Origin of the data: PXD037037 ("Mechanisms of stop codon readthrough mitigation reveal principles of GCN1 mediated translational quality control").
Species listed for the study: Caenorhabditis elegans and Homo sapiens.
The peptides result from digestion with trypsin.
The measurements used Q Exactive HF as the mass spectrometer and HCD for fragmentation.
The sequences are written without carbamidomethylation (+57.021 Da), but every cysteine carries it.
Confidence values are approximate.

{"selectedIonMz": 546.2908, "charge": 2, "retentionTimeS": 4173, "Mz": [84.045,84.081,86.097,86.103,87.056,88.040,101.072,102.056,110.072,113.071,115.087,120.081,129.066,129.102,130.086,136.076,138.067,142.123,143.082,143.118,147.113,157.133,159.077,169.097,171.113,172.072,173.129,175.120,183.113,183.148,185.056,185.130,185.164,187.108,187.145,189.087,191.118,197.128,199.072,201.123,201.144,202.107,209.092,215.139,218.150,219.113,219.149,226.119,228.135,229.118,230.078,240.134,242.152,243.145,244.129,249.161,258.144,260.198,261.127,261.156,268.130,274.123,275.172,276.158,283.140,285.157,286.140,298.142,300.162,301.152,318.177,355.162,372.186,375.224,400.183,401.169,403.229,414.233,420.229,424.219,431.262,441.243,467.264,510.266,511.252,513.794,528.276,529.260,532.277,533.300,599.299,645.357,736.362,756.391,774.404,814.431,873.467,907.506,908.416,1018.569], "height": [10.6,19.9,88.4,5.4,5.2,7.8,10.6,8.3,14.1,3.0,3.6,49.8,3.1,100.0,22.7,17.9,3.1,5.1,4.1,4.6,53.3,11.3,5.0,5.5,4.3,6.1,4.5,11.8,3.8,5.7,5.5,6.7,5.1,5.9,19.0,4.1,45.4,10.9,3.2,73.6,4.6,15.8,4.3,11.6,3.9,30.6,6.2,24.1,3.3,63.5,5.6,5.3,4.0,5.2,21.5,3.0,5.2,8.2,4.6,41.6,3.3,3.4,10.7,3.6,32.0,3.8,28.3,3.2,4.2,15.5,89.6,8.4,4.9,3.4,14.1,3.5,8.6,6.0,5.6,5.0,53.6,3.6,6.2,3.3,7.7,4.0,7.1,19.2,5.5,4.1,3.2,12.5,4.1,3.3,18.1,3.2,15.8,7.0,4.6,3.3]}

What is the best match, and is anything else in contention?
AFVELEQGAK
Conf.: 99%
Alternatives: none found

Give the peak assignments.
84.045: immonium E-H2O
84.081: immonium K-NH3
86.097: immonium L/I
101.072: immonium Q
102.056: immonium E
120.081: immonium F
129.102: y(1)-H2O
130.086: y(1)-NH3
147.113: y(1)
191.118: a(2)
201.123: y(2)-NH3
218.150: y(2)
219.113: b(2)
258.144: y(3)-NH3
275.172: y(3)
318.177: b(3)
403.229: y(4)
532.277: y(5)
645.357: y(6)
756.391: y(7)-H2O
774.404: y(7)
873.467: y(8)

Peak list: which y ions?
y1, y2, y3, y4, y5, y6, y7 and y8.

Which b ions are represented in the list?
b2 and b3.